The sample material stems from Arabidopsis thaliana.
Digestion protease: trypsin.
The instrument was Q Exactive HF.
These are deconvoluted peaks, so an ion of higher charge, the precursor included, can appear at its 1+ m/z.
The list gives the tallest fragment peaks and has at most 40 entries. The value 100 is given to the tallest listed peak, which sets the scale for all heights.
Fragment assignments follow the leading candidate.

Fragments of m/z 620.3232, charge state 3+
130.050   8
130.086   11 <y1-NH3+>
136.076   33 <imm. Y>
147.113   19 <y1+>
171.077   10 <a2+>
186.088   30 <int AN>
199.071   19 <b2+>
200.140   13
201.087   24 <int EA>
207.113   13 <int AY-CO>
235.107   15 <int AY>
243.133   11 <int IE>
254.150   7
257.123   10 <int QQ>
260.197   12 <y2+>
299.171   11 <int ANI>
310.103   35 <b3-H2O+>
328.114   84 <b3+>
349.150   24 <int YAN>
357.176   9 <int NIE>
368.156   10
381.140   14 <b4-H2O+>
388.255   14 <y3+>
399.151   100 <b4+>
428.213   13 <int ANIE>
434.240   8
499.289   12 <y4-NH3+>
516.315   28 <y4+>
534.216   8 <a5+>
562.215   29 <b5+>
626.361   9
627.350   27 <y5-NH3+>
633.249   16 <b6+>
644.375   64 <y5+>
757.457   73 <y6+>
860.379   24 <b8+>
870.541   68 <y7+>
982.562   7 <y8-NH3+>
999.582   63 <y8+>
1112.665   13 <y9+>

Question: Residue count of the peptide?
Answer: It has 16 residues.

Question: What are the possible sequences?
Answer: [Gln->pyro-Glu]-QSEAYANIELLQQQIK
P(correct): 99%
Other candidates: nothing close